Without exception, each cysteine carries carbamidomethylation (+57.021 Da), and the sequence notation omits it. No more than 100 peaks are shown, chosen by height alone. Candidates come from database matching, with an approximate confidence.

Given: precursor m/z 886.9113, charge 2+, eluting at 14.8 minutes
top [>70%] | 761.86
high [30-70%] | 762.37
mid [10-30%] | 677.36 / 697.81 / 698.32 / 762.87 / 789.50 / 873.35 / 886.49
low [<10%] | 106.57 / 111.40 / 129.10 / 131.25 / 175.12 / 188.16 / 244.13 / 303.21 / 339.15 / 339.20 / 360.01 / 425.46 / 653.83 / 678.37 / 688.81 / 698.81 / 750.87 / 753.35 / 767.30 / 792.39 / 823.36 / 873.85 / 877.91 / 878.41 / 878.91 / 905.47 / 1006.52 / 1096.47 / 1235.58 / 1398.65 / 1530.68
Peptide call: KDMYNDTLN(+0.98)GSTEKR
Chance of being right: 0.99
Mods: deamidation on N9
Elemental formula: C72H117N21O29S
Backbone bonds with an ion: 9 of 14
Source protein: KH domain-containing RNA-binding protein QKI (QKI, Q96PU8)
Taxon: Homo sapiens
Residues whose order the peaks leave open: K1-D2, N5-D6, G10-E13
Fragment ions:
677.36 y6
1006.52 y9
878.41 precursor-H2O 2+ iso1
1235.58 y11
792.39 y7
877.91 precursor-H2O 2+
905.47 y8
1398.65 y12
878.91 precursor-H2O 2+ iso2
767.30 b6
678.37 y6 iso1
303.21 y2
175.12 y1
244.13 b2
1096.47 b9

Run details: Sample organism: Homo sapiens. The sample: strain: HepG2; material: cell lysate; extract: biotinylated RNA probe streptavidin pull-down; fraction: gel band 07. Proteins were digested with trypsin. The spectra were recorded on Orbitrap Fusion Lumos.